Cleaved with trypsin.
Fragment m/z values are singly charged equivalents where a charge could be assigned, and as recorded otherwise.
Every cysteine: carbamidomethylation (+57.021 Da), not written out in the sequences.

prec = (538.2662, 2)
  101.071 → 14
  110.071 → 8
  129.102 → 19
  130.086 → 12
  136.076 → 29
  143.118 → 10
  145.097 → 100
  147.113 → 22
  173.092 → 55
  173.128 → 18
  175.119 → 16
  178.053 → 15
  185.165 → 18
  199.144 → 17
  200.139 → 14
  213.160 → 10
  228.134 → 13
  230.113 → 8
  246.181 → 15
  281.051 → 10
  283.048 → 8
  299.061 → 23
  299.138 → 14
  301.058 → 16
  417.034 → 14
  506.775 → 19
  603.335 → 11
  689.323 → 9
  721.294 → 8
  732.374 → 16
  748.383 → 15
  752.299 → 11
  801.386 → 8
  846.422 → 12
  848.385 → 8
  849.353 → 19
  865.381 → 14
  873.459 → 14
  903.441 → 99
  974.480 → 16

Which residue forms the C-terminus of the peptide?
K, lysine.

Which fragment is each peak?
129.102 y1-H2O, 130.086 y1-NH3, 145.097 a2, 147.113 y1, 173.092 b2, 230.113 b3, 246.181 y2, 603.335 y5, 732.374 y6, 846.422 y7, 903.441 y8, 974.480 y9

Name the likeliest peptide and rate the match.
1) TAGNEDLEVK [firm, 99%]

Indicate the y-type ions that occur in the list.
y1, y2, y5, y6, y7, y8 and y9.

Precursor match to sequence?
theoretical_mz=538.2669; error=-1.4 ppm.

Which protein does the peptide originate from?
Uncharacterized protein At4g26450 (LOC104226389, A0A1U7WR12, Nicotiana sylvestris), residues 292 to 301 (shared; other genes: 3).